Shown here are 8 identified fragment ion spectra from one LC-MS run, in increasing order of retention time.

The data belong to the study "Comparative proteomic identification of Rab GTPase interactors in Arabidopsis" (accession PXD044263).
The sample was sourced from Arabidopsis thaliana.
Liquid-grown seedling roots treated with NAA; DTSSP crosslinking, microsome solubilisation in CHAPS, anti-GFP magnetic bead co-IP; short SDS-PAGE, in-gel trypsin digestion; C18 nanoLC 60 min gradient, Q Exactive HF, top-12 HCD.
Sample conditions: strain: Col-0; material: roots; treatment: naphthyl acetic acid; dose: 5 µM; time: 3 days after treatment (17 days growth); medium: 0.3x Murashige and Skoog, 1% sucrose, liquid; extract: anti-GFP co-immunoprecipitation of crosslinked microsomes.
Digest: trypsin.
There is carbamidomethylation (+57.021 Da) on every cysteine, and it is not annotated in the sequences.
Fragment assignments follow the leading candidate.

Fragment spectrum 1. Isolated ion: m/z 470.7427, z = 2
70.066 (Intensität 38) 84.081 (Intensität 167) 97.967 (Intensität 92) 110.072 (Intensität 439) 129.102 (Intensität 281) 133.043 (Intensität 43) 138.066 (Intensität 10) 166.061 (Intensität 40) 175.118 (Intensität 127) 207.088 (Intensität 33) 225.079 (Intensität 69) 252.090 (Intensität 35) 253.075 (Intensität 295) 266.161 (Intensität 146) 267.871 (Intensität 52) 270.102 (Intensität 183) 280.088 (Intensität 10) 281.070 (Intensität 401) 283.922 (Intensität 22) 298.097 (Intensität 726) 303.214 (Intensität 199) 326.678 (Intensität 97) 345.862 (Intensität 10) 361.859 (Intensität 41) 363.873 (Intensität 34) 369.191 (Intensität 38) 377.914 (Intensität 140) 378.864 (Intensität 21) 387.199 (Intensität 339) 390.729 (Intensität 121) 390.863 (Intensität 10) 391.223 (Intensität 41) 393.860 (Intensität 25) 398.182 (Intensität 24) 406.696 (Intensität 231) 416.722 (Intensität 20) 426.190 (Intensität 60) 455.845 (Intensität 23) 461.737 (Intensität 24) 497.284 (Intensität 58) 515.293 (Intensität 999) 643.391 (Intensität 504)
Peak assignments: 303.214 = y2 | 515.293 = y4 | 643.391 = y5 | 390.729 = y6²⁺ | 298.097 = b2 | 426.190 = b3 | 129.102 = y1-H2O | 497.284 = y4-H2O | 280.088 = b2-H2O | 133.043 = a1 | 270.102 = a2 | 461.737 = parent-H2O²⁺ | 266.161 = int. HK | 369.191 = int. PDR | 70.066 = immonium P | 84.081 = immonium K-NH3 | 110.072 = immonium H
Possible sequences: {"CHKPDRK": "fairly high, 95%"}

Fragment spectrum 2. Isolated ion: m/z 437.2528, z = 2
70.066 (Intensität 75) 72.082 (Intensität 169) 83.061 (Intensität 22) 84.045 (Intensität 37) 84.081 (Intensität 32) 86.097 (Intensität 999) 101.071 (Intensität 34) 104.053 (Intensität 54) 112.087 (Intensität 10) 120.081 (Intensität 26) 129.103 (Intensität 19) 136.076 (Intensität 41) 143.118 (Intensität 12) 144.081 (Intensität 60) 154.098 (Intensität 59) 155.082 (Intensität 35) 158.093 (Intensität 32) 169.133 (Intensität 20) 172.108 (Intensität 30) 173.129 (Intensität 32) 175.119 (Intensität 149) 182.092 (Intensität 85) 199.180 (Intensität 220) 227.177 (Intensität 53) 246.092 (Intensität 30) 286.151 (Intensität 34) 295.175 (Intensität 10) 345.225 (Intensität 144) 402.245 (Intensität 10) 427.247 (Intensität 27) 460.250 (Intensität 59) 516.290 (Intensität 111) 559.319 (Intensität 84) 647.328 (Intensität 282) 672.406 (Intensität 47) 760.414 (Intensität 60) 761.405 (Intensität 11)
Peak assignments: 175.119 = y1 | 402.245 = y3 | 516.290 = y4 | 647.328 = y5 | 760.414 = y6 | 227.177 = b2 | 158.093 = y1-NH3 | 286.151 = y2-NH3 | 199.180 = a2 | 246.092 = int. MN | 72.082 = immonium V | 84.045 = immonium Q-NH3 | 86.097 = immonium L/I | 101.071 = immonium Q | 104.053 = immonium M | 112.087 = immonium R-NH3
Possible sequences: {"LLMNVQR": "high, 99%"}

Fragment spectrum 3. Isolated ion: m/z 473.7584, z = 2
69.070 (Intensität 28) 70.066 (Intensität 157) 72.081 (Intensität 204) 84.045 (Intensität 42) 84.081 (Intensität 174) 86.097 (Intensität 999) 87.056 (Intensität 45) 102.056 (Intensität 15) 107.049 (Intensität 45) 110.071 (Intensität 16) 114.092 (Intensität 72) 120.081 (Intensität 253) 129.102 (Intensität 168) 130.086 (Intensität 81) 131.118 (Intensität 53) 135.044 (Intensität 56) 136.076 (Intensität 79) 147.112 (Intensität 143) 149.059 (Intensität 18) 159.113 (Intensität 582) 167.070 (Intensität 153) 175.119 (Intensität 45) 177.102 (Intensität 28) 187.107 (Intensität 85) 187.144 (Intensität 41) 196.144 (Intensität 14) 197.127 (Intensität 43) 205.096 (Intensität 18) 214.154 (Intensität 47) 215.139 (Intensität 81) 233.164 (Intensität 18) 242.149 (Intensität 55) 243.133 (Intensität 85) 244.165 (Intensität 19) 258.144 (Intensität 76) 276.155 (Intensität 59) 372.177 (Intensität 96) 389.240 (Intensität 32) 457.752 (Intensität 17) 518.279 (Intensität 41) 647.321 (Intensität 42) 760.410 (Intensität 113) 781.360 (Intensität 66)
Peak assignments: 147.112 = y1 | 276.155 = y2 | 389.240 = y3 | 518.279 = y4 | 647.321 = y5 | 760.410 = y6 | 187.107 = b2 | 129.102 = y1-H2O | 130.086 = y1-NH3 | 258.144 = y2-H2O | 159.113 = a2 | 215.139 = int. LE-CO | 243.133 = int. LE | 372.177 = int. LEE | 72.081 = immonium V | 84.045 = immonium E-H2O | 84.081 = immonium K-NH3 | 86.097 = immonium L/I | 102.056 = immonium E
Possible sequences: {"SVLEELEK": "high, 99%"}

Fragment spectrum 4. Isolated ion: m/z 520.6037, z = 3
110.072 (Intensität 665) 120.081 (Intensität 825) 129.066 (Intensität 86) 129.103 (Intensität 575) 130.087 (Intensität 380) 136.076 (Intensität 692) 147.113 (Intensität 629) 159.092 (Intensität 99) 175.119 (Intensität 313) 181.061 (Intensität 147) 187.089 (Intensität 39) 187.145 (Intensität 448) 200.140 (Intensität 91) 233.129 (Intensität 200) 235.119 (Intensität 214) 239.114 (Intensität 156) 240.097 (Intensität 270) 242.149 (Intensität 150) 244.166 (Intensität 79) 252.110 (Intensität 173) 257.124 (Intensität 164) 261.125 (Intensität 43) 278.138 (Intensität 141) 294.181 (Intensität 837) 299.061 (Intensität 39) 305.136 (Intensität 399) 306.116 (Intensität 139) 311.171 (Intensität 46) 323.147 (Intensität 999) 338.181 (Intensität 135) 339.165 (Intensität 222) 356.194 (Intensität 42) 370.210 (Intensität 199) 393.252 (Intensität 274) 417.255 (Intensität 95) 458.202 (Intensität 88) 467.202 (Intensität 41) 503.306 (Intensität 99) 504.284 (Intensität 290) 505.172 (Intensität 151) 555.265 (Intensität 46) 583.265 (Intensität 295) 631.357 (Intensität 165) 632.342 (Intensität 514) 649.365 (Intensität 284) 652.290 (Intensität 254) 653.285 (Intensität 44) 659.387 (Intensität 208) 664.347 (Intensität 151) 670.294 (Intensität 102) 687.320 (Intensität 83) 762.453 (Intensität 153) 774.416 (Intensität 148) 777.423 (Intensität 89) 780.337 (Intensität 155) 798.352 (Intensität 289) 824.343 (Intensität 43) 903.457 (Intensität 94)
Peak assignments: 147.113 = y1 | 294.181 = y2 | 393.252 = y3 | 649.365 = y5 | 762.453 = y6 | 323.147 = b3 | 583.265 = b5 | 670.294 = b6 | 798.352 = b7 | 129.103 = y1-H2O | 130.087 = y1-NH3 | 504.284 = y4-NH3 | 632.342 = y5-NH3 | 305.136 = b3-H2O | 306.116 = b3-NH3 | 652.290 = b6-H2O | 780.337 = b7-H2O | 555.265 = a5 | 233.129 = int. PY-CO | 235.119 = int. HP | 242.149 = int. QL | 252.110 = int. NH | 257.124 = int. QQ | 261.125 = int. PY | 356.194 = int. QQV | 370.210 = int. QLQ | 110.072 = immonium H | 120.081 = immonium F | 136.076 = immonium Y
Possible sequences: {"ANHPYSQLQQVFK": "high, 99%"}

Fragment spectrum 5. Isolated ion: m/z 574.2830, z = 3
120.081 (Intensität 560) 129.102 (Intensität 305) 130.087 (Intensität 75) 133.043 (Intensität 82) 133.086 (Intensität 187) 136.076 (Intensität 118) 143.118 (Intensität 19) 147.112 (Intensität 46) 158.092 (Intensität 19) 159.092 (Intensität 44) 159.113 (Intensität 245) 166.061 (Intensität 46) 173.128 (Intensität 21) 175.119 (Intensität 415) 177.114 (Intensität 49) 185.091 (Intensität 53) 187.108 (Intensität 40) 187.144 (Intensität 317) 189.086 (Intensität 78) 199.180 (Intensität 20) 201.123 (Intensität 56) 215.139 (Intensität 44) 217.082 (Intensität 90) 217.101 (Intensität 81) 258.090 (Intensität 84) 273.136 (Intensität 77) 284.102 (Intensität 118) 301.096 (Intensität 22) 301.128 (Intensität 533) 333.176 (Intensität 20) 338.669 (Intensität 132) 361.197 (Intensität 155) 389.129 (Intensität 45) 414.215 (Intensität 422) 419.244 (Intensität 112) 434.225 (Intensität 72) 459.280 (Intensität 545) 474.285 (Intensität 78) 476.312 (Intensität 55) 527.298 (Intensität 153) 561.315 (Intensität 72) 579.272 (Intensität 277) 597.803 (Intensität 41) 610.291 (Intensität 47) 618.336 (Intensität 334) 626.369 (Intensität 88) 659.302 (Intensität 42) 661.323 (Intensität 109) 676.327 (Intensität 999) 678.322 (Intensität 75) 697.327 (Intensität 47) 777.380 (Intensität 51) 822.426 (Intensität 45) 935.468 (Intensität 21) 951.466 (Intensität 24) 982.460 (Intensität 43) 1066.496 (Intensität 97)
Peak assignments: 175.119 = y1 | 419.244 = y3 | 579.272 = y4 | 676.327 = y5 | 338.669 = y5²⁺ | 777.380 = y6 | 301.128 = b2 | 414.215 = b3 | 527.298 = b4 | 626.369 = b5 | 158.092 = y1-NH3 | 659.302 = y5-NH3 | 273.136 = a2 | 258.090 = int. PC | 389.129 = int. PCM | 133.043 = immonium C(cam) | 136.076 = immonium Y
Possible sequences: {"YHLLVCGTTPCMIR": "high, 99%"}

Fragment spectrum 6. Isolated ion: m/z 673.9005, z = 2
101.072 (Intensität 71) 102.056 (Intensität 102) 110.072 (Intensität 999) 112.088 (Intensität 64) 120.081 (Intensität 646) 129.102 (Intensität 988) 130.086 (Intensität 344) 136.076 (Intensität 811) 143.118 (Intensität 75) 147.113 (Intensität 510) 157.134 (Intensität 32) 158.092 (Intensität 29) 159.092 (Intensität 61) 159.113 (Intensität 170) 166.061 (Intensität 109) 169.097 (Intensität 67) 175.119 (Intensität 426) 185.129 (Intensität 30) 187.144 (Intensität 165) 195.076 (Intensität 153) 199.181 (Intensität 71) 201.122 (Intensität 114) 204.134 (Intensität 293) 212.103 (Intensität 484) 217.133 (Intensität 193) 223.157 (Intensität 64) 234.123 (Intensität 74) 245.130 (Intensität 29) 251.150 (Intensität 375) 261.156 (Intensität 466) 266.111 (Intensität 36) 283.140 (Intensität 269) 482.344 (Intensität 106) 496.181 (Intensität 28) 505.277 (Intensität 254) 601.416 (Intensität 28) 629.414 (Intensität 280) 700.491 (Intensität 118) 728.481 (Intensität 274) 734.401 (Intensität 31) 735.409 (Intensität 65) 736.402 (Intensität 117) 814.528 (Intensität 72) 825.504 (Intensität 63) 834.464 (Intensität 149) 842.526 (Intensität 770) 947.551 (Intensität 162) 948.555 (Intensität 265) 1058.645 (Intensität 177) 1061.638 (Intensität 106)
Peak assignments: 147.113 = y1 | 204.134 = y2 | 261.156 = y3 | 505.277 = y5 | 482.344 = b4 | 629.414 = b5 | 728.481 = b6 | 842.526 = b7 | 129.102 = y1-H2O | 130.086 = y1-NH3 | 825.504 = b7-NH3 | 601.416 = a5 | 700.491 = a6 | 814.528 = a7 | 112.088 = immonium R-NH3 | 120.081 = immonium F
Possible sequences: {"RLLVFVNPFGGK": "high, 99%"}

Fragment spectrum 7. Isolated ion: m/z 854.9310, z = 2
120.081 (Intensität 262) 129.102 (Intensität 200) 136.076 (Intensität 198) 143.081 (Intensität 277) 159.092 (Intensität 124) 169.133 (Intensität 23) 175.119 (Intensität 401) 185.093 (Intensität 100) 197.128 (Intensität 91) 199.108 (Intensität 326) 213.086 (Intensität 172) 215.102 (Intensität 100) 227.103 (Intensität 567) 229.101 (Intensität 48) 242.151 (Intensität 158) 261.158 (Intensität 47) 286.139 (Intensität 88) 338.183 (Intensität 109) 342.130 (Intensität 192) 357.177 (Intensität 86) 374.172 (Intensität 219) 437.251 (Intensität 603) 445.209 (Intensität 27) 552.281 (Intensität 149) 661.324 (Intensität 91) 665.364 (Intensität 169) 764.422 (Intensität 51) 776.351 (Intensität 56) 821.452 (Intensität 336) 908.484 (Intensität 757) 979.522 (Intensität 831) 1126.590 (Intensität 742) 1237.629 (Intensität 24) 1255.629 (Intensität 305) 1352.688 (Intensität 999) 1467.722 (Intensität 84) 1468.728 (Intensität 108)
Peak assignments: 175.119 = y1 | 338.183 = y2 | 437.251 = y3 | 552.281 = y4 | 665.364 = y5 | 821.452 = y7 | 908.484 = y8 | 979.522 = y9 | 1126.590 = y10 | 1255.629 = y11 | 1352.688 = y12 | 1467.722 = y13 | 143.081 = b2 | 242.151 = b3 | 357.177 = b4 | 1237.629 = y11-H2O | 185.093 = int. DP-CO | 199.108 = int. PE-CO | 213.086 = int. DP | 215.102 = int. VD | 227.103 = int. PE | 286.139 = int. AVD | 342.130 = int. DPE | 374.172 = int. PEF | 445.209 = int. PEFA | 120.081 = immonium F | 136.076 = immonium Y | 1468.728 = y13 iso1
Possible sequences: {"AAVDPEFASGVIDVYR": "high, 99%"}

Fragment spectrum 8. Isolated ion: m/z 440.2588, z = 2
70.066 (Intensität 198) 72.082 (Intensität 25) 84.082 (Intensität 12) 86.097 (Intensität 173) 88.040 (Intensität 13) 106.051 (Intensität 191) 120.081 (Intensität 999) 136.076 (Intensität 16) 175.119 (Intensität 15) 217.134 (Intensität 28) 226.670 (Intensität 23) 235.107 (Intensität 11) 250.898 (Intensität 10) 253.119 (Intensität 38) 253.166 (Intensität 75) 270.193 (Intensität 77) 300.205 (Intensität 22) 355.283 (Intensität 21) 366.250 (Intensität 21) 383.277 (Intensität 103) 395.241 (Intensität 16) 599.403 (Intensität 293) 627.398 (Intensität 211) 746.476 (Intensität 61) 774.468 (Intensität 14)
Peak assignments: 106.051 = y1 | 253.119 = y2 | 270.193 = b2 | 383.277 = b3 | 627.398 = b5 | 774.468 = b6 | 88.040 = y1-H2O | 235.107 = y2-H2O | 253.166 = b2-NH3 | 366.250 = b3-NH3 | 355.283 = a3 | 599.403 = a5 | 746.476 = a6 | 70.066 = immonium P | 86.097 = immonium L/I | 120.081 = immonium F
Possible sequences: {"IRLPFFS": "high, 99%"}